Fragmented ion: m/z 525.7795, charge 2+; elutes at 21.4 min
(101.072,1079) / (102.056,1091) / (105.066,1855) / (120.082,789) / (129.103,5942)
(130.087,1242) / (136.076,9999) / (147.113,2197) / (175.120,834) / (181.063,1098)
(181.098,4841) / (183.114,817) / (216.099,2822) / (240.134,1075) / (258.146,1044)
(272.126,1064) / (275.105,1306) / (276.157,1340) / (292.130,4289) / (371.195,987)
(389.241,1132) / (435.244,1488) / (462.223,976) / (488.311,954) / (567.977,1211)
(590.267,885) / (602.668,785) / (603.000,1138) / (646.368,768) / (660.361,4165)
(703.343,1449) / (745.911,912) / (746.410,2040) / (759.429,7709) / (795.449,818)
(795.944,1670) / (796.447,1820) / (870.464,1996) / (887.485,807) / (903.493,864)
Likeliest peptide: YQVGDVIEK
Certainty: very strong
Lower-ranked matches: nothing close
Chemical formula: C47H75N11O16 | Mass error: +4.9 ppm | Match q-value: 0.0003 | Protein match: Transcription termination/antitermination protein NusA (nusA, A0A1M6B4K7) | Location: 87-95
Peak labels:
mz,ion
147.113,y1
276.157,y2
389.241,y3
488.311,y4
660.361,y6
759.429,y7
887.485,y8
292.130,b2
129.103,y1-H2O
130.087,y1-NH3
258.146,y2-H2O
870.464,y8-NH3
435.244,y8-H2O²⁺
275.105,b2-NH3
272.126,internal VGD
371.195,internal VGDV
101.072,immonium Q
102.056,immonium E
136.076,immonium Y

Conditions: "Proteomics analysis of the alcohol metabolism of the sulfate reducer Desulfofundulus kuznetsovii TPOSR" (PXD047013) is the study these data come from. The origin of the sample is Desulfofundulus sp. TPOSR. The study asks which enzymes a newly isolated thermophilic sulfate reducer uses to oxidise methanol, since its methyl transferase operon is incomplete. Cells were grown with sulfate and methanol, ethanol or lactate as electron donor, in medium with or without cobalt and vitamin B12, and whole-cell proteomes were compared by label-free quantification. The sample: strain: TPOSR (DSM 110707); genome: GCF_011393055.1; material: cells; treatment: lactate (20 mM) as electron donor; time: mid-exponential phase. Cleaved with trypsin. The instrument in this experiment was Orbitrap Exploris 480; ions were fragmented by HCD.